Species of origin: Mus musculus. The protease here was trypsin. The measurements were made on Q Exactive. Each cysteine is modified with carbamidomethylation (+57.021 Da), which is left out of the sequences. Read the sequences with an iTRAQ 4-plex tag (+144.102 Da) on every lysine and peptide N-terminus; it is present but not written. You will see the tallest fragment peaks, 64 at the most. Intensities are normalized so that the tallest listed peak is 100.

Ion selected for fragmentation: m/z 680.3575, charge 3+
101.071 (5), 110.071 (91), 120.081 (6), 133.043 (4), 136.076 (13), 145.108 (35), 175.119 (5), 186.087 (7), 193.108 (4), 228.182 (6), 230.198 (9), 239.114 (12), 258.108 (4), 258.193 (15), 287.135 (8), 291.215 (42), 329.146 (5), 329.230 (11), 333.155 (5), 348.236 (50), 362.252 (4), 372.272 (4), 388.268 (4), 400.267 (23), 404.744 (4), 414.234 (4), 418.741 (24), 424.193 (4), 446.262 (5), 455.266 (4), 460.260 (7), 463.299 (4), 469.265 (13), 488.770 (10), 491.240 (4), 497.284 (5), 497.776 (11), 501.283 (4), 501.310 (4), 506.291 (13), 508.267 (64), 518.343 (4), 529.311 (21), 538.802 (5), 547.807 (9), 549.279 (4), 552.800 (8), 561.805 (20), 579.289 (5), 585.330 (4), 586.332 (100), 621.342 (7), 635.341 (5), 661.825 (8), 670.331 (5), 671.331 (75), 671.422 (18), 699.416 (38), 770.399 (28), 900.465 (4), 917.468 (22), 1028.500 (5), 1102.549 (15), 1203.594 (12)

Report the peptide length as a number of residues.
Residues: 16.

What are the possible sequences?
IAAEGIHTGQFVYCGK
Conf.: 0.99
Alternatives: none

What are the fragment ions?
101.071,immonium Q
110.071,immonium H
120.081,immonium F
133.043,immonium C(cam)
136.076,immonium Y
145.108,tag ion
186.087,internal GQ
230.198,a1+
239.114,internal HT
258.108,internal AEG
258.193,b1+
287.135,internal TGQ
291.215,y1+
329.146,internal AAEG
329.230,b2+
333.155,internal GQF
348.236,y2+
372.272,a3+
400.267,b3+
418.741,b7++
424.193,internal HTGQ
460.260,b8-H2O++
469.265,b8++
488.770,b9-H2O++
491.240,y3-NH3+
497.776,b9++
508.267,y3+
529.311,b4+
552.800,b10-H2O++
561.805,b10++
586.332,b5+
635.341,b11++
661.825,y10-H2O++
671.331,y4+
671.422,a6+
699.416,b6+
770.399,y5+
917.468,y6+
1028.500,y7-NH3+
1102.549,y8+
1203.594,y9+